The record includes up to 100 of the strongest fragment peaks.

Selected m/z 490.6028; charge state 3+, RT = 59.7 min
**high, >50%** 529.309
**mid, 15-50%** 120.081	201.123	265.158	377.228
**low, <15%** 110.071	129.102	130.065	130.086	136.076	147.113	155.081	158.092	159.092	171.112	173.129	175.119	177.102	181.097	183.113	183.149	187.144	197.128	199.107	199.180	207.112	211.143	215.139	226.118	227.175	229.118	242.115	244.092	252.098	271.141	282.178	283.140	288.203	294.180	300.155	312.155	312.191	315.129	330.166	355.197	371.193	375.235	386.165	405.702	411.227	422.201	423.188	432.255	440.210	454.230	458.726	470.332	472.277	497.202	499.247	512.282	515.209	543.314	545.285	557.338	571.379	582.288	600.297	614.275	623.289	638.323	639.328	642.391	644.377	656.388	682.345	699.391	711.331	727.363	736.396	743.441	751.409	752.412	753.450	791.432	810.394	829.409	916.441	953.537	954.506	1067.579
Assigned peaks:
y1 +R 175.119
y2 +L 288.203
y3 +S 375.235
y4 +G 432.255
y5 +P 529.309
y5++ 265.158
y6 +L 642.391
y7 +T 743.441
b2 +VE 229.118
b3 +A 300.155
b4 +A 371.193
b5 +Q 499.247
b6 +N(deam) 614.275
b7 +L 727.363
y1-NH3 158.092
y5-NH3 512.282
y9-H2O 953.537
b8-H2O 810.394
a2 201.123
internal PG 155.081
internal LP-CO 183.149
internal LT-CO 187.144
internal LT-H2O 197.128
internal LP 211.143
internal LT 215.139
internal PGS 242.115
internal QN(deam) 244.092
internal AAQ 271.141
internal TLP-H2O 294.180
internal N(deam)LT-H2O 312.155
internal TLP 312.191
internal AQN(deam) 315.129
internal N(deam)LT 330.166
internal LPGS 355.197
internal AAQN(deam) 386.165
First choice: VEAAQN(deam)LTLPGSLR
P(correct): 80%
Alternative assignments: VEAAQ(deam)NLTLPGSLR - 20%
Too few site-determining ions to place the modification firmly.
Protein match: Tenascin (TNC, P24821)
Location: 1387-1400
Precursor neutral mass: 1468.787 Da

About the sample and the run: The sample under study is from Homo sapiens. Conditions of this sample: material: lung tissue; clinical group: lung adenocarcinoma tumor; method: nanoLC-MS/MS, Q Exactive Plus, data-dependent, label-free. Digestion: trypsin. The fragments were produced by HCD.